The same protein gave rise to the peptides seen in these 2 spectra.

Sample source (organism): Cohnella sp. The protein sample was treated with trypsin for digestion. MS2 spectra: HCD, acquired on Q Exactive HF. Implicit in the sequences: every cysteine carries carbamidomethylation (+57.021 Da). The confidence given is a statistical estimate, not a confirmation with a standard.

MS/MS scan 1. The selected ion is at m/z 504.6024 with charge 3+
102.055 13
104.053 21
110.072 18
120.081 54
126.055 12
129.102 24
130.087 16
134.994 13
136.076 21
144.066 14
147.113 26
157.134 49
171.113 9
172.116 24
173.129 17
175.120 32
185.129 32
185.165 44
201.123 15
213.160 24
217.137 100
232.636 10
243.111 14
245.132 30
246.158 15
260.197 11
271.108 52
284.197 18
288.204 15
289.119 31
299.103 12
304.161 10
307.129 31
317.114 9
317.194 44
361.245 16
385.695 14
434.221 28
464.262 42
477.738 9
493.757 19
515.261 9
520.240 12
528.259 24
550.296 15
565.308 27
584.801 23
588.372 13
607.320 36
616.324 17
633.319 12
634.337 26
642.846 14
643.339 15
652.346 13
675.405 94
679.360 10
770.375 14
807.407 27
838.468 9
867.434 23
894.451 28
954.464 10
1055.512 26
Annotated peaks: [(175.12, "y(1) +R"), (304.16, "y(2) +E"), (520.24, "y(4) +SE"), (633.32, "y(5) +I"), (770.38, "y(6) +H"), (385.70, "y(6)^2"), (867.43, "y(7) +P"), (434.22, "y(7)^2"), (954.46, "y(8) +S"), (477.74, "y(8)^2"), (1055.51, "y(9) +T"), (528.26, "y(9)^2"), (584.80, "y(10)^2 +I"), (634.34, "y(11)^2 +V"), (245.13, "b(2) +MI"), (217.14, "a(2)"), (102.06, "immonium E"), (104.05, "immonium M"), (110.07, "immonium H")]
Peptide: MIVITSPHISEER, 99%

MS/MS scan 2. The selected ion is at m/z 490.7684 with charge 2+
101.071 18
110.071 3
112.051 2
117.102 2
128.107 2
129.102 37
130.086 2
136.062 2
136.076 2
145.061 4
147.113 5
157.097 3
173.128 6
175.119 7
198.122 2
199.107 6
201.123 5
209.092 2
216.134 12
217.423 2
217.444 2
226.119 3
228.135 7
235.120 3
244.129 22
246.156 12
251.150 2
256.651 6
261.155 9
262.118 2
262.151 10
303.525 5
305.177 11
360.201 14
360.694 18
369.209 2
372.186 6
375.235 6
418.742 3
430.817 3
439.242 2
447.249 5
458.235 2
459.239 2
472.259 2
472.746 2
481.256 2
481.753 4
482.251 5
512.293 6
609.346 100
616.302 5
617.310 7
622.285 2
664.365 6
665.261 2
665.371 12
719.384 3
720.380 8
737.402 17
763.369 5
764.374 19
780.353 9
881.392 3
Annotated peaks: [(175.12, "y(1) +R"), (262.15, "y(2) +S"), (375.24, "y(3) +I"), (512.29, "y(4) +H"), (256.65, "y(4)^2"), (609.35, "y(5) +P"), (305.18, "y(5)^2"), (737.40, "y(6) +Q"), (369.21, "y(6)^2"), (418.74, "y(7)^2 +V"), (447.25, "y(8)^2 +G"), (145.06, "b(2) +SG"), (244.13, "b(3) +V"), (372.19, "b(4) +Q"), (719.38, "b(7) +PHI"), (720.38, "y(6)-17"), (360.69, "y(6)-17^2"), (226.12, "b(3)-18"), (216.13, "a(3)"), (482.25, "prec-17^2"), (129.10, "int. GV-28"), (157.10, "int. GV"), (173.13, "int. IS-28"), (201.12, "int. IS"), (228.14, "int. VQ"), (235.12, "int. PH"), (251.15, "int. HI"), (101.07, "immonium Q"), (110.07, "immonium H")]
Peptide: SGVQPHISR, 99%

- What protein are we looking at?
  3-deoxy-7-phosphoheptulonate synthase (aroF, A0ABT6TCX7, Cohnella hashimotonis).

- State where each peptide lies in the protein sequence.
  MIVITSPHISEER (1-13), SGVQPHISR (24-32).

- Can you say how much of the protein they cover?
  That is 22 of 353 residues, so 6%.